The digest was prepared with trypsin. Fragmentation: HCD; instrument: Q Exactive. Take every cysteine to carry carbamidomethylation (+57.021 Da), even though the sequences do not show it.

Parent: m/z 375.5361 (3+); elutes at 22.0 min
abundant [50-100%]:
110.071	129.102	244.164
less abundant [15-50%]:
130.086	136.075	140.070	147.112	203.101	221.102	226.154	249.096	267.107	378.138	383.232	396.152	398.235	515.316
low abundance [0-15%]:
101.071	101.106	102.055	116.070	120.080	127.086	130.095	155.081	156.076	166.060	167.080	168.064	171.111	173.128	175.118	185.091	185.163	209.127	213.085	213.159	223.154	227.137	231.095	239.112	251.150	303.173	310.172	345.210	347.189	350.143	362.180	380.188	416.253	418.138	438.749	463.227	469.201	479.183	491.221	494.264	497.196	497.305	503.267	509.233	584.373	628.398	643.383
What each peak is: 147.112 = y1, 244.164 = y2, 345.210 = y3, 515.316 = y5, 628.398 = y6, 383.232 = y7^2, 231.095 = b2, 497.196 = b4, 129.102 = y1-H2O, 130.086 = y1-NH3, 226.154 = y2-H2O, 227.137 = y2-NH3, 398.235 = y4-H2O, 497.305 = y5-H2O, 438.749 = y8-H2O^2, 503.267 = y9-H2O^2, 213.085 = b2-H2O, 479.183 = b4-H2O, 203.101 = a2, 469.201 = a4, 171.111 = VA internal, 185.163 = LV-CO internal, 213.159 = LV internal, 223.154 = HL-CO internal, 239.112 = EH-CO internal, 249.096 = EH-H2O internal, 251.150 = HL internal, 267.107 = EH internal, 362.180 = EHL-H2O internal, 378.138 = EEH-H2O internal, 380.188 = EHL internal, 396.152 = EEH internal, 509.233 = EEHL internal, 101.106 = immonium K, 102.055 = immonium E, 110.071 = immonium H
Match: TEEHLVATPK 99%
Matched intensity: 74%; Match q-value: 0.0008; Measured neutral mass: 1123.586 Da